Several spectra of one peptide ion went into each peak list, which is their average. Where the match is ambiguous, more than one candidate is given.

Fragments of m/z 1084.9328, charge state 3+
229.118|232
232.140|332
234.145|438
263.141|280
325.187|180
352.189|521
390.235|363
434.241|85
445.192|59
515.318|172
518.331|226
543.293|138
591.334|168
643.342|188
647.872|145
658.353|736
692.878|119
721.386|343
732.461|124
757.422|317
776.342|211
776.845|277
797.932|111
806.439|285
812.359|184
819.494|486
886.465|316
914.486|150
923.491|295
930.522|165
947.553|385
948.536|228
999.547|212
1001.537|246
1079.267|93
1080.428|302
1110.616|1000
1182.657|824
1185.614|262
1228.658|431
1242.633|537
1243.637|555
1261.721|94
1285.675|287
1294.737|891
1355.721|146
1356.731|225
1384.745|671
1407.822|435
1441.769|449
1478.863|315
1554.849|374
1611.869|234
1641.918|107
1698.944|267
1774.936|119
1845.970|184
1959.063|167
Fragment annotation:
y2 234.15
y4 390.24
y5 518.33
y7 732.46
y8 819.49
y9 947.55
y10 1110.62
y11++ 591.33
y12 1294.74
y12++ 647.87
y13 1407.82
y14 1478.86
y15 1641.92
y16 1698.94
b2 229.12
b4 445.19
b11 1228.66
b12 1285.68
b12++ 643.34
b13 1384.75
b13++ 692.88
b14 1441.77
b14++ 721.39
b15 1554.85
b16 1611.87
b16++ 806.44
b17 1774.94
b18 1845.97
b18++ 923.49
b19 1959.06
y9-NH3 930.52
b16-NH3++ 797.93
b18-H2O++ 914.49
a13 1356.73
precursor-NH3+++ 1079.27
Proposed sequence: DLTDSTVLRNLGVGIGYALIAYQSTLKGVSK (99%)
Share of listed intensity explained: 60%
Bonds covered: 19 of 30
Protein match: Adenylosuccinate lyase (purB, P0AB89)
Protein positions: 336-366
Protein's organism: Escherichia coli
Stretches of unproven order: D1-L2, T3-D4, S5-L11, T25-L26, G28-V29, S30-K31

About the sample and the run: Organism of origin: Escherichia coli. Fragmentation by HCD.